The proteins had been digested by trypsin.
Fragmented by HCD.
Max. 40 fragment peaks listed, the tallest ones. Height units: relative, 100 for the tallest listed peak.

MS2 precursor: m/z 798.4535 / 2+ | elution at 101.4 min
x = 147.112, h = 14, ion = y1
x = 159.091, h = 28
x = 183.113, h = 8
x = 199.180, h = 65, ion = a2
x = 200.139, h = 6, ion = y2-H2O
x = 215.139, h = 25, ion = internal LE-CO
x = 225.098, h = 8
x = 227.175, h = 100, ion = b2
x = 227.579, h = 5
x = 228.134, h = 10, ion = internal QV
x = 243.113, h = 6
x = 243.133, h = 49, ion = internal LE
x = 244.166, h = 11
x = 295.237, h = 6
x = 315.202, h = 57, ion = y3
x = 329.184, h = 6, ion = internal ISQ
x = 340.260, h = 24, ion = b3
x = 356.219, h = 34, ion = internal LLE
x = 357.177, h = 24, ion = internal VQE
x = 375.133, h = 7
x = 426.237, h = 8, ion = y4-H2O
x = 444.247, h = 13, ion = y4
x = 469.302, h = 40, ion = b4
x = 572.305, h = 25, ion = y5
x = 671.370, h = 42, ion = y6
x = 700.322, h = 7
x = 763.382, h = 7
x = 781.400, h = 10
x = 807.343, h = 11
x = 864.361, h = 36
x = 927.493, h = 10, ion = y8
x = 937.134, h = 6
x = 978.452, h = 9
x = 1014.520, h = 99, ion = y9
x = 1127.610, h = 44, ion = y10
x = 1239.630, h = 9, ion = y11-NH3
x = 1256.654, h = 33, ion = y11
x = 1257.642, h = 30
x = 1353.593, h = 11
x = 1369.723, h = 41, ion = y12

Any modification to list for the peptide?
Negative.

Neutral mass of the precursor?
From (m/z − 1.00728) × 2 we get 1594.892 Da.

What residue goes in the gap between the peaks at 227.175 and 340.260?
The gap comes to 113.085. The residue that fits is leucine or isoleucine (L/I), residue mass 113.084.

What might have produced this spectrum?
ILLEISQQVQEPAK - 99%

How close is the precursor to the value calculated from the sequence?
Calculation gives m/z 798.4538, hence an error of -0.4 ppm.

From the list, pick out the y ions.
y1, y3, y4, y5, y6, y8, y9, y10, y11 and y12.

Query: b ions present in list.
b2, b3 and b4.